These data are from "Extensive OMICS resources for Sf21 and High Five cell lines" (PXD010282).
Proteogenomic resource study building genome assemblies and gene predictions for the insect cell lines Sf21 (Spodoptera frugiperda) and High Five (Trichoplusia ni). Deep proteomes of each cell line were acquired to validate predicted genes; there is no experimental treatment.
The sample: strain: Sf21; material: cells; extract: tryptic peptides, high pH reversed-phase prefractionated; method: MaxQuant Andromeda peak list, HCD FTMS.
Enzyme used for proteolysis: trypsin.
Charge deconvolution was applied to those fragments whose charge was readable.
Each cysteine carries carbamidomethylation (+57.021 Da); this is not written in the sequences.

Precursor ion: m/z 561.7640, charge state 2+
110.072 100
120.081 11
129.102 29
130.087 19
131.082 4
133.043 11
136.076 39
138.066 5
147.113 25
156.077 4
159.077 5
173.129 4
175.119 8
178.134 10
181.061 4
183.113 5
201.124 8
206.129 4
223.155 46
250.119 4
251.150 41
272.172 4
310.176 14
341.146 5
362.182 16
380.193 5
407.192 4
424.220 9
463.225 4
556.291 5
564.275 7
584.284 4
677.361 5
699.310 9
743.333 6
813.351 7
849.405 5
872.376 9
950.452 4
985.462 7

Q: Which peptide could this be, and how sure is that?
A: HLEGFDNYK (prob. 0.99)

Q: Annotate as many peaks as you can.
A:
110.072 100 imm H
120.081 11 imm F
129.102 29 y1-H2O
130.087 19 y1-NH3
131.082 4 ?
133.043 11 ?
136.076 39 imm Y
138.066 5 ?
147.113 25 y1
156.077 4 ?
159.077 5 ?
173.129 4 ?
175.119 8 ?
178.134 10 ?
181.061 4 ?
183.113 5 ?
201.124 8 ?
206.129 4 ?
223.155 46 a2
250.119 4 ?
251.150 41 b2
272.172 4 ?
310.176 14 y2
341.146 5 ?
362.182 16 b3-H2O
380.193 5 b3
407.192 4 y3-NH3
424.220 9 y3
463.225 4 ?
556.291 5 a5
564.275 7 ?
584.284 4 b5
677.361 5 ?
699.310 9 b6
743.333 6 y6
813.351 7 b7
849.405 5 ?
872.376 9 y7
950.452 4 ?
985.462 7 y8

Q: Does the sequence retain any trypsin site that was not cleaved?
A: No missed cleavages.